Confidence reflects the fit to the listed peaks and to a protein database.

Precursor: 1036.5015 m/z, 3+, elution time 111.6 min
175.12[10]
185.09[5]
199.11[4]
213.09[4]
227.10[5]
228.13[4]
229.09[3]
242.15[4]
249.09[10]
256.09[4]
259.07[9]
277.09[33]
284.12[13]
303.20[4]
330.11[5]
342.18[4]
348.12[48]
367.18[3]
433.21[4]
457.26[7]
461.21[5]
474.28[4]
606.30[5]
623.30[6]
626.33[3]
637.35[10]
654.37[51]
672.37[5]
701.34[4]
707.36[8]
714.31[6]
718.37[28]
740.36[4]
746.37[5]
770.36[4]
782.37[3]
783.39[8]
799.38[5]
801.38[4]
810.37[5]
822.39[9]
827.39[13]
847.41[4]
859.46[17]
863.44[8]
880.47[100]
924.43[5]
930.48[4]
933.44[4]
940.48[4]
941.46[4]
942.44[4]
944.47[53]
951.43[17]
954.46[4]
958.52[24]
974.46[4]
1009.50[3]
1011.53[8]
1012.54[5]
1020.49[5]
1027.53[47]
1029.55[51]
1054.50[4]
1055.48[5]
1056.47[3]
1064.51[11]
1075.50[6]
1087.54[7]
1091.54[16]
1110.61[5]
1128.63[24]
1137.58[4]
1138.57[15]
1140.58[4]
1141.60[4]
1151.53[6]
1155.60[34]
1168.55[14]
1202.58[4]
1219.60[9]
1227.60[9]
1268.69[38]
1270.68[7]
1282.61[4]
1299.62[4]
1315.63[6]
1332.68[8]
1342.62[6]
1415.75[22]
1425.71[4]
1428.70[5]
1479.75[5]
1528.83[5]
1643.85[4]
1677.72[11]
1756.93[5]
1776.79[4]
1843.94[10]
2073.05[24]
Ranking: {"M(+15.99)EAINNLGFGHSNNLFLQFPEPM(+15.99)WLR": "near certain"}
Chemical formula: C141H207N37O39S2 | Monoisotopic mass: 3106.4793 Da | Precursor error: +1.1 ppm | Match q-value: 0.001 | Source protein: Amine oxidase domain-containing protein (g.28406, A0A1B6GBZ3) | Position in protein: 357-382 | Measured neutral mass: 3106.483 Da | Residues the ladder does not order: M1-E2, N5-L15, P22-M23, W24-L25
Fragment ions:
  175.12 y1
  474.28 y3
  718.37 y5
  847.41 y6
  944.47 y7
  1091.54 y8
  1219.60 y9
  1332.68 y10
  1479.75 y11
  277.09 b2
  348.12 b3
  461.21 b4
  457.26 y3-17
  654.37 y5-64
  701.34 y5-17
  880.47 y7-64
  1027.53 y8-64
  1155.60 y9-64
  1268.69 y10-64
  1415.75 y11-64
  1528.83 y12-64
  1843.94 y15-64
  213.09 b2-64
  259.07 b2-18
  284.12 b3-64
  330.11 b3-18
  249.09 a2
  433.21 a4
  342.18 int(INN)
  770.36 int(PEPM(+15.99)WL)

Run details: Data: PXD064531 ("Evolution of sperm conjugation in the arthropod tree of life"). The sample: organism: Cuerna striata; material: spermatostyles (pooled from several males); extract: SDS-PAGE gel slice, in-gel tryptic digest; fraction: gel slice 2. Digest: trypsin. Instrument used: Orbitrap Fusion Lumos.